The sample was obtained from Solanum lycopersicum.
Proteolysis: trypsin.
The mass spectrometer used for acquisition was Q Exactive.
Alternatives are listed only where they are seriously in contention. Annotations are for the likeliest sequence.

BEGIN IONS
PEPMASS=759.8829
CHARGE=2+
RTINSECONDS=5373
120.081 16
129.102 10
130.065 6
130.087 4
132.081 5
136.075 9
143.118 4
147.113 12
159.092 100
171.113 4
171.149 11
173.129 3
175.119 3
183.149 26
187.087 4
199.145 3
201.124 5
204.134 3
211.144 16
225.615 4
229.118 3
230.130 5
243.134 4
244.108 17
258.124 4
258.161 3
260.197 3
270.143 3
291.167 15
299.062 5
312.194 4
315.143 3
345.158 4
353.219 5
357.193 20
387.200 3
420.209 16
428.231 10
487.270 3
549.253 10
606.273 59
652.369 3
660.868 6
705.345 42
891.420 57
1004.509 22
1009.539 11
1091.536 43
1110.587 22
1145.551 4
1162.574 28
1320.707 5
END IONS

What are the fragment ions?
147.11 y1 +K | 204.13 y2 +G | 291.17 y3 +S | 420.21 y4 +E | 549.25 y5 +E | 606.27 y6 +G | 705.35 y7 +V | 891.42 y8 +W | 1004.51 y9 +L | 1091.54 y10 +S | 1162.57 y11 +A | 171.11 b2 +LG | 357.19 b3 +W | 428.23 b4 +A | 129.10 y1-H2O | 130.09 y1-NH3 | 1145.55 y11-NH3 | 143.12 a2 | 173.13 SL-CO internal | 201.12 SL internal | 230.13 WA-CO internal | 244.11 GW internal | 258.12 WA internal | 315.14 GWA internal | 345.16 WAS internal | 159.09 immonium W

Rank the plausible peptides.
LGWASLWVGEESGK (0.99)

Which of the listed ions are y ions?
y1, y2, y3, y4, y5, y6, y7, y8, y9, y10 and y11.

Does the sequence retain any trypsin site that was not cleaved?
None were missed.

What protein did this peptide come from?
Outer envelope pore protein 37, chloroplastic (LOC101254189, A0A3Q7FY64), residues 290 to 303.